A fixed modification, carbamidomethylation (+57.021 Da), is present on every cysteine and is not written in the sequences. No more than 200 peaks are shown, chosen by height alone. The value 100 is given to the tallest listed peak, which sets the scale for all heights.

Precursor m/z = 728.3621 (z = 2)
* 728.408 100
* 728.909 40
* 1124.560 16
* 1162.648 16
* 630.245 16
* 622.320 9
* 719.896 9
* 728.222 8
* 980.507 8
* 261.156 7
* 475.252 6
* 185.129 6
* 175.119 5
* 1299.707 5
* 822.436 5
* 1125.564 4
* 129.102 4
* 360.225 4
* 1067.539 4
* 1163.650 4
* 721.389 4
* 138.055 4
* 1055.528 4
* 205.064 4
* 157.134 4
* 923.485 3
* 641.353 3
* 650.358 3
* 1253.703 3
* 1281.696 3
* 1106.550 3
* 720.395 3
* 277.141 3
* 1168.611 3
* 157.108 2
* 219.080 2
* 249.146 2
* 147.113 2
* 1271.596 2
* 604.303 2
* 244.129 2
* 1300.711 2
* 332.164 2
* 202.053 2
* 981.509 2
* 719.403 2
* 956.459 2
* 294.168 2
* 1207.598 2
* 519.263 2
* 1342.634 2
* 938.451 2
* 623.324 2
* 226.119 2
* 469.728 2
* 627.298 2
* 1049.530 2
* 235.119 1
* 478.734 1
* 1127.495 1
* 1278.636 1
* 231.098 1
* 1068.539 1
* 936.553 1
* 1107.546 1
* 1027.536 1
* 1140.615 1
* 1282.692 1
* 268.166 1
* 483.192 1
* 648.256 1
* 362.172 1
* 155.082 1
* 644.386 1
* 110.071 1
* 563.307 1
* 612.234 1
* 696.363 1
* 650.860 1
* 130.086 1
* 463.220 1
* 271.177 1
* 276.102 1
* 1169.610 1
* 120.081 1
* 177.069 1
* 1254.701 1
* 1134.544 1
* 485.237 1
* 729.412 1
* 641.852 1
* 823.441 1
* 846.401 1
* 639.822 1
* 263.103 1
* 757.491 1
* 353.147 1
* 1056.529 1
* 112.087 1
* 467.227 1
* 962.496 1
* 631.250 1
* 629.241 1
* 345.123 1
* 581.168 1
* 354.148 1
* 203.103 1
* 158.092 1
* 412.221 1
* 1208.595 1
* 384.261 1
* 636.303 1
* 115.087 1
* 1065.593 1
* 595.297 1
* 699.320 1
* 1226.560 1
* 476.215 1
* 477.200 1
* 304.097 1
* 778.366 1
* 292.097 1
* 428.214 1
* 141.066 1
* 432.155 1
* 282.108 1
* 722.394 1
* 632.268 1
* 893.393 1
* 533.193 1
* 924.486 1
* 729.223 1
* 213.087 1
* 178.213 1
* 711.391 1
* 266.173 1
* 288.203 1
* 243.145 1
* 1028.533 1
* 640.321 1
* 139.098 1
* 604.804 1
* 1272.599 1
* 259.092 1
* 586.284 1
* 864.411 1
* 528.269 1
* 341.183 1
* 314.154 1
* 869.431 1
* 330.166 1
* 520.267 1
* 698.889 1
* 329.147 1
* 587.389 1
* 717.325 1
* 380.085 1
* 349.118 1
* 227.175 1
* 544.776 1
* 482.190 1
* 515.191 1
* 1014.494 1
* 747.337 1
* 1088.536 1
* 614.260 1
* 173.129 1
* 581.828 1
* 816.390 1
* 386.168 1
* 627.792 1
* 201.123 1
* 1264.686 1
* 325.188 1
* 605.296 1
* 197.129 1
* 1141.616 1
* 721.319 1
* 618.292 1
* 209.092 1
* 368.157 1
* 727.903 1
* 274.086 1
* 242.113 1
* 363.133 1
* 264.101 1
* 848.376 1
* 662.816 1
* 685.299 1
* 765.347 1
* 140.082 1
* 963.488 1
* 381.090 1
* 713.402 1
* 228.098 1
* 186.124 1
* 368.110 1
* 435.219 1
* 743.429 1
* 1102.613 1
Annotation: 147.113 is y1 +K, 261.156 is y2 +N, 360.225 is y3 +V, 475.252 is y4 +D, 622.320 is y5 +F, 721.389 is y6 +V, 822.436 is y7 +T, 923.485 is y8 +T, 980.507 is y9 +G, 1067.539 is y10 +S, 1124.560 is y11 +G, 1271.596 is y12 +M[+15.9949], 636.303 is y12²⁺, 1342.634 is y13 +A, 185.129 is b2 +IA, 332.164 is b3 +M[+15.9949], 476.215 is b5 +GS, 129.102 is y1-H2O, 130.086 is y1-NH3, 243.145 is y2-H2O, 244.129 is y2-NH3, 605.296 is y5-NH3, 962.496 is y9-H2O, 1049.530 is y10-H2O, 1106.550 is y11-H2O, 1207.598 is y12-CH4SO, 604.303 is y12-CH4SO²⁺, 627.298 is y12-H2O²⁺, 1278.636 is y13-CH4SO, 662.816 is y13-H2O²⁺, 268.166 is b3-CH4SO, 314.154 is b3-H2O, 325.188 is b4-CH4SO, 412.221 is b5-CH4SO, 717.325 is b8-H2O, 816.390 is b9-H2O, 157.134 is a2, 696.363 is p-CH4SO²⁺, 274.086 is int(M[+15.9949]GS-H2O), 276.102 is int(AM[+15.9949]G), 292.097 is int(M[+15.9949]GS), 329.147 is int(DVN), 349.118 is int(M[+15.9949]GSG), 362.172 is int(VFD), 363.133 is int(AM[+15.9949]GS), 463.220 is int(TVFD), 120.081 is F immonium, 604.804 is y12-CH4SO²⁺ iso1, 623.324 is y5 iso1, 627.792 is y12-H2O²⁺ iso1, 722.394 is y6 iso1, 823.441 is y7 iso1, 924.486 is y8 iso1, 963.488 is y9-H2O iso1, 981.509 is y9 iso1, 1068.539 is y10 iso1, 1107.546 is y11-H2O iso1, 1125.564 is y11 iso1, 1208.595 is y12-CH4SO iso1, 1272.599 is y12 iso1
Assignment: IAM[+15.9949]GSGTTVFDVNK
Probability: 99%
Mods: oxidation on M3
Chemical formula: C62H102N16O22S
Calculated monoisotopic mass: 1454.7075 Da
Precursor error: +1.5 ppm
Bond coverage: 13 of 13
Observed mass: 1454.710 Da

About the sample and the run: The sample comes from Borreliella burgdorferi. Recorded for this sample: run type: fraction series; strain: B31-5A4; extract: total proteome, high pH reversed-phase fractionation; fraction: fraction 2.